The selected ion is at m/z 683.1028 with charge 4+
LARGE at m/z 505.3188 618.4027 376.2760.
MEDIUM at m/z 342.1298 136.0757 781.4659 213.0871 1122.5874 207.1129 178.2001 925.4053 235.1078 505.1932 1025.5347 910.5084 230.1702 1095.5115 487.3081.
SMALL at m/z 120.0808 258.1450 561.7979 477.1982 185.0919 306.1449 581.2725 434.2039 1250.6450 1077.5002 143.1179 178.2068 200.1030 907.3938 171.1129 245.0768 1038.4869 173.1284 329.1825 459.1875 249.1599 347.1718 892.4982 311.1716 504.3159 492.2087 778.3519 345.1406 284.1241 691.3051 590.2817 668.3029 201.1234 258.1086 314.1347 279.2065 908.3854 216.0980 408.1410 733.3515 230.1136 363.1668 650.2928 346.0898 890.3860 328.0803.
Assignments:
* 120.08 = F immonium
* 136.08 = Y immonium
* 143.12 = internal IG-28
* 171.11 = internal IG
* 173.13 = internal SL-28
* 185.09 = internal PD-28
* 200.10 = internal AQ
* 201.12 = internal SL
* 207.11 = a2
* 213.09 = internal PD
* 216.10 = internal SQ
* 230.11 = internal QE-28
* 230.17 = whole tag
* 235.11 = b2
* 245.08 = internal DE
* 258.11 = internal QE
* 258.15 = internal SLG
* 284.12 = internal APD
* 306.14 = b3
* 329.18 = internal GLAS
* 342.13 = internal PDE
* 345.14 = internal SQE
* 347.17 = internal FAQ
* 363.17 = internal QFS
* 376.28 = y1
* 408.14 = internal DEY
* 434.20 = b4
* 487.31 = y2-18
* 492.21 = internal FSQE
* 505.19 = internal PDEY
* 505.32 = y2
* 561.80 = y7^2
* 581.27 = b5
* 618.40 = y3
* 650.29 = b6-18
* 668.30 = b6
* 778.35 = b7-18
* 781.47 = y4
* 892.50 = y5-18
* 907.39 = b8-18
* 908.39 = b8-17
* 910.51 = y5
* 925.41 = b8
* 1025.53 = y6
* 1038.49 = b9
* 1077.50 = b10-18
* 1095.51 = b10
* 1122.59 = y7
* 1250.65 = y9
Suggested sequence: SFAQFSQEIGLASLGAPDEYIEK(tmt) (0.99)
Error: +0.8 ppm; Cleavages seen: 16 of 22; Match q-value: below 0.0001; Source protein: Phenylalanine-4-hydroxylase (Pah, P16331); Residues: 298-320; Residues whose order the peaks leave open: S1-F2, Q7-E8, L11-L14, G15-A16

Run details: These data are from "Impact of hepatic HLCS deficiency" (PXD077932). Sample: Mus musculus. Sample details: run type: fraction series; material: liver; genotype: Hlcs floxed; time: 24 h fasted; tmt mix: eGFP-injected control and iCre-injected Hlcs liver knockout; fraction: 13. Digestion was done with trypsin. Mass spectrometer Orbitrap Fusion Lumos, fragmentation HCD.